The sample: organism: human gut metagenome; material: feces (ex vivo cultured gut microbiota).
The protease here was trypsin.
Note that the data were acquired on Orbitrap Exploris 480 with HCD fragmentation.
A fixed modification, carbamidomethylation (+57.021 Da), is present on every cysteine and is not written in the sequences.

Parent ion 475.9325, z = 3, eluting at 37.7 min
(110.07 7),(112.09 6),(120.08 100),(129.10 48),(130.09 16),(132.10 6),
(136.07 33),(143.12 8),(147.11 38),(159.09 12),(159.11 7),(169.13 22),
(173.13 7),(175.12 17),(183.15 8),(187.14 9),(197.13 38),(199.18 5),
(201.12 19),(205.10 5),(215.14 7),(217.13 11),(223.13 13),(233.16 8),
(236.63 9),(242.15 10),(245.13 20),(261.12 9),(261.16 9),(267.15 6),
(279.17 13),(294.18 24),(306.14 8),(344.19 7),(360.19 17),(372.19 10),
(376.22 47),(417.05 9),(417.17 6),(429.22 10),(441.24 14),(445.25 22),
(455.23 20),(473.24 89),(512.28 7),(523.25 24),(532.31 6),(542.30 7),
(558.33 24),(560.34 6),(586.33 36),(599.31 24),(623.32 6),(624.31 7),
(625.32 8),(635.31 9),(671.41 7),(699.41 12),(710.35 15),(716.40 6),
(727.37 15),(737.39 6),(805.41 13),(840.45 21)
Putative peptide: RTNTILQSAFFK [99%]
Formula: C65H104N18O18
Calculated mass: 1424.7776 Da
Matched intensity: 58%
Bond coverage: 9 of 11
Order not shown by the fragments: R1-N3
Identified fragments:
(110.07 7) ?,(112.09 6) immonium R-NH3,(120.08 100) immonium F,(129.10 48) y1-H2O,(130.09 16) y1-NH3,(132.10 6) ?,
(136.07 33) ?,(143.12 8) ?,(147.11 38) y1,(159.09 12) ?,(159.11 7) ?,(169.13 22) ?,
(173.13 7) ?,(175.12 17) ?,(183.15 8) ?,(187.14 9) int. TI-CO,(197.13 38) int. TI-H2O,(199.18 5) ?,
(201.12 19) ?,(205.10 5) ?,(215.14 7) int. TI,(217.13 11) ?,(223.13 13) ?,(233.16 8) ?,
(236.63 9) ?,(242.15 10) int. LQ,(245.13 20) ?,(261.12 9) ?,(261.16 9) ?,(267.15 6) ?,
(279.17 13) ?,(294.18 24) y2,(306.14 8) int. SAF,(344.19 7) ?,(360.19 17) ?,(372.19 10) b3,
(376.22 47) ?,(417.05 9) ?,(417.17 6) ?,(429.22 10) ?,(441.24 14) y3,(445.25 22) a4,
(455.23 20) b4-H2O,(473.24 89) b4,(512.28 7) y4,(523.25 24) ?,(532.31 6) ?,(542.30 7) ?,
(558.33 24) a5,(560.34 6) ?,(586.33 36) b5,(599.31 24) y5,(623.32 6) ?,(624.31 7) ?,
(625.32 8) ?,(635.31 9) ?,(671.41 7) a6,(699.41 12) b6,(710.35 15) y6-NH3,(716.40 6) ?,
(727.37 15) y6,(737.39 6) ?,(805.41 13) ?,(840.45 21) y7